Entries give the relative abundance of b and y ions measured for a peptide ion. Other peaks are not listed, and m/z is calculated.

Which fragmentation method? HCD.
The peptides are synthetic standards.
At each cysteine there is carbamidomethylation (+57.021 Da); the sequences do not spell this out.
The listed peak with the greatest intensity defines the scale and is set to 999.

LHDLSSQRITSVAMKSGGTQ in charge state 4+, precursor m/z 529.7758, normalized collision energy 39
147.076 853 y1
240.134 135 b4++
248.124 67 y2
251.150 999 b2
366.177 393 b3
449.199 34 y5
469.246 112 b8++
470.256 22 b13+++
479.261 67 b4
525.788 45 b9++
566.293 34 b5
576.312 112 b10++
577.294 135 y6
619.828 146 b11++
669.362 90 b12++
704.881 101 b13++
708.334 79 y7
732.385 258 y14++
779.372 79 y8
1238.649 22 b11
1408.754 34 b13

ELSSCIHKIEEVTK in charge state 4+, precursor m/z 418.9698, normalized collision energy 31
147.113 649 y1
243.134 40 b2
248.160 490 y2
347.229 190 y3
359.703 50 y6++
419.560 250 y10+++
423.750 240 y7++
448.571 490 y11+++
476.271 250 y4
477.582 669 y12+++
492.280 909 y8++
548.822 430 y9++
599.300 190 b10++
605.314 450 y5
628.837 999 y10++
672.353 849 y11++
713.356 50 b12++
715.869 120 y12++
718.398 490 y6
846.493 400 y7
983.552 190 y8

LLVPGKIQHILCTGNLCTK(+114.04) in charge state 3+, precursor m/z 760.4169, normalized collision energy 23
227.175 480 b2
261.156 100 y1
326.244 170 b3
362.203 110 y2
493.811 50 b9++
522.234 60 y3
550.353 60 b10++
606.895 50 b11++
635.318 30 y4
686.910 20 b12++
749.361 20 y5
806.383 50 y6
822.966 30 b15++
879.508 60 b16++
900.466 20 y14++
907.430 30 y7
928.977 30 y15++
959.524 50 b17++
977.503 999 y16++
986.615 20 b9
1010.048 60 b18++
1027.038 170 y17++
1067.461 50 y8
1083.580 40 y18++
1180.545 80 y9

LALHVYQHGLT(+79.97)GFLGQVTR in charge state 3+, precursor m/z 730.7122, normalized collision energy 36
175.119 500 y1
185.128 500 b2
276.167 150 y2
375.235 110 y3
435.271 330 b4
481.764 220 b8++
510.275 639 b9++
534.340 180 b5
560.315 919 y5
673.399 769 y6
697.403 240 b6
820.468 340 y7
825.462 360 b7
877.489 999 y8
962.521 120 b8

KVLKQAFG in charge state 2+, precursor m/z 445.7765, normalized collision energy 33
223.108 999 y2
228.171 250 b2
294.145 50 y3
334.726 50 b6++
341.255 350 b3
408.261 50 b7++
422.203 300 y4
550.298 600 y5
597.408 100 b5
663.382 800 y6
668.445 300 b6
762.451 350 y7

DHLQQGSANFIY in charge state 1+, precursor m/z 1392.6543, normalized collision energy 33
253.093 999 b2
295.165 10 y2
366.177 919 b3
494.236 739 b4
622.294 500 b5
679.316 240 b6
766.348 200 b7
837.385 180 b8
899.426 30 y8
951.428 320 b9
1027.484 20 y9
1098.496 320 b10
1211.580 150 b11
1277.627 20 y11

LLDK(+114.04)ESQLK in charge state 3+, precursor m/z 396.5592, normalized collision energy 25
147.113 330 y1
227.175 400 b2
260.197 210 y2
388.255 120 y3
423.738 390 y6++
475.287 619 y4
481.251 919 y7++
537.793 999 y8++
604.330 839 y5
846.468 110 y6
961.495 100 y7

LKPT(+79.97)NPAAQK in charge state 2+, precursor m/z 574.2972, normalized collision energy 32
147.113 180 y1
242.186 549 b2
275.171 80 y2
346.208 100 y3
366.178 20 b6++
417.246 30 y4
437.215 20 b8++
453.708 999 y8++
514.298 430 y5
517.755 270 y9++
628.341 240 y6
634.296 80 b5
802.386 30 b7
873.423 90 b8
906.408 679 y8
1001.482 40 b9

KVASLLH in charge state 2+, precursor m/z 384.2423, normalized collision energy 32
156.077 999 y1
228.171 30 b2
269.161 270 y2
299.208 10 b3
382.245 40 y3
386.240 20 b4
469.277 80 y4
499.324 30 b5
540.314 270 y5
612.408 20 b6
639.382 140 y6

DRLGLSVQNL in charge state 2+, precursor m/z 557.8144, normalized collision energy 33
132.102 340 y1
246.145 729 y2
272.135 130 b2
321.682 80 b6++
371.216 90 b7++
374.203 120 y3
385.219 60 b3
435.246 70 b8++
442.241 90 b4
473.272 10 y4
492.267 70 b9++
555.325 490 b5
642.357 919 b6
741.425 999 b7
869.484 959 b8
983.527 190 b9

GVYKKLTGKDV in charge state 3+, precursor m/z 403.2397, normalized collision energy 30
118.086 150 y1
157.097 290 b2
233.113 170 y2
260.142 20 y5++
320.160 30 b3
345.221 80 b6++
361.208 80 y3
380.732 90 y7++
418.230 230 y4
444.779 290 y8++
488.303 230 b9++
519.277 360 y5
526.311 999 y9++
545.816 80 b10++
576.350 80 b5
632.361 210 y6
689.434 40 b6
760.456 420 y7